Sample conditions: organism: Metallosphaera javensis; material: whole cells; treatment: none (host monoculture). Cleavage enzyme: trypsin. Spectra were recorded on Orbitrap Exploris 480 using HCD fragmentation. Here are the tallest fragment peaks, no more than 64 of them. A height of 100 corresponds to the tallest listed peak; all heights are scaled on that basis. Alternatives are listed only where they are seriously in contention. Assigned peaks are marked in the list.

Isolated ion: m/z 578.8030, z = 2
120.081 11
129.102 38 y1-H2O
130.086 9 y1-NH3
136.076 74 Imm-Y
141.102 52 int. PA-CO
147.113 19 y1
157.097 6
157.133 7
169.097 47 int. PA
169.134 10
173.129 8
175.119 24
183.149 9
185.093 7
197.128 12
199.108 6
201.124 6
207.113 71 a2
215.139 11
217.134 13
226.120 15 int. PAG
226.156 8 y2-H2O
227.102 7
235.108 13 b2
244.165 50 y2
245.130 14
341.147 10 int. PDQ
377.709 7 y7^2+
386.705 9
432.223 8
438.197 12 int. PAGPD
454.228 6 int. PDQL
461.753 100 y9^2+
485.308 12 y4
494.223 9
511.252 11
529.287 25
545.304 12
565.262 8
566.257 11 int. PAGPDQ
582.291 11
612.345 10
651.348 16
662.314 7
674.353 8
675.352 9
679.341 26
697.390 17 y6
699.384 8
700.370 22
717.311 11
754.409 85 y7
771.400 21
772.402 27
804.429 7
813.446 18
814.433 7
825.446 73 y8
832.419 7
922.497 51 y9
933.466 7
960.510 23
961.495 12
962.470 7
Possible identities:
1. AYPAGPDQLPK	99%
Chemical formula: C53H81N13O16
Share of listed intensity explained: 61%
Backbone bonds with an ion: 7 of 10
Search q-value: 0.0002
Measured neutral mass: 1155.591 Da
Order not fixed by the main ion series: A1-Y2, P6-D7, Q8-L9
Likely interfering peptide: LDRVQSMEPEIQER, 3+, precursor 577.29. Ions: 175.119 y1 | 432.223 y3 | 545.304 y4 | 612.345 b5 | 771.400 y6